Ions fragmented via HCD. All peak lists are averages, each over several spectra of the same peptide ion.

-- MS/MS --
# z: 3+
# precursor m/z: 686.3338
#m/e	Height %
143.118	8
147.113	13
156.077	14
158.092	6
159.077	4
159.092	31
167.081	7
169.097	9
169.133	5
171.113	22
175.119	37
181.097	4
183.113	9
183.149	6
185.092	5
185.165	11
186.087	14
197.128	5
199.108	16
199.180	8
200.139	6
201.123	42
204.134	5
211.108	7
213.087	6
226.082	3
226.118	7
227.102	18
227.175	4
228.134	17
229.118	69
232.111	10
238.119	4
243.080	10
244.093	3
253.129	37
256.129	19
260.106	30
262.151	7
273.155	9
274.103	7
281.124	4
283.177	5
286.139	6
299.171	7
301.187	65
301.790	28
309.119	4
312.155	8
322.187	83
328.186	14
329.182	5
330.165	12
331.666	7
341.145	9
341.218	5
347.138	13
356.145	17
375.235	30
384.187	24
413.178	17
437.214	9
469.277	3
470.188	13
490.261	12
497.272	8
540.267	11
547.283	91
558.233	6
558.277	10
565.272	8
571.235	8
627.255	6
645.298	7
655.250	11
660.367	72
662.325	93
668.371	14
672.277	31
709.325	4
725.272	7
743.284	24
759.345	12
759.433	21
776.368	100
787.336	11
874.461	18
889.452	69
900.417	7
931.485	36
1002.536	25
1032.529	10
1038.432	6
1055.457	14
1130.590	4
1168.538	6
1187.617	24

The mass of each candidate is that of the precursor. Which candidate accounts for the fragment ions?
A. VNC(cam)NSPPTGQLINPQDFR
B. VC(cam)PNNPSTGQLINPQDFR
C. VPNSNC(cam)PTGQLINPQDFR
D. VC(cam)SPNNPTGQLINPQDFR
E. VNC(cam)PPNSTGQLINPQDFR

D, which is VC(cam)SPNNPTGQLINPQDFR. Totals of matched b and y ions: 14 for A, 14 for B, 15 for C, 17 for D and 13 for E.

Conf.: very high, 99%
Labelled peaks: y_1 +R at 175.119; y_2 +F at 322.187; y_3 +D at 437.214; y_4 +Q at 565.272; y_5 +P at 662.325; y_5++ at 331.666; y_6 +N at 776.368; y_7 +I at 889.452; y_8 +L at 1002.536; y_9 +Q at 1130.590; y_10 +G at 1187.617; b_2 +VC(cam) at 260.106; b_3 +S at 347.138; b_5 +PN at 558.233; b_6 +N at 672.277; b_10 at 1055.457; b_11 +L at 1168.538; y_1-NH3 at 158.092; y_5-NH3 at 645.298; y_6-NH3 at 759.345; b_6-NH3 at 655.250; b_10-NH3 at 1038.432; a_2 at 232.111; internal TG at 159.077; internal SP-H2O at 167.081; internal PT-CO at 171.113; internal PT-H2O at 181.097; internal SP at 185.092; internal GQ at 186.087; internal PT at 199.108; internal LI-CO at 199.180; internal IN-CO at 200.139; internal PQ at 226.118; internal LI at 227.175; internal IN at 228.134; internal PTG-H2O at 238.119; internal QD at 244.093; internal PTG at 256.129; internal GQL at 299.171; internal PQD at 341.145; internal LIN at 341.218; internal PTGQ at 384.187; internal SPNN at 413.178; internal QLIN at 469.277; internal PTGQL at 497.272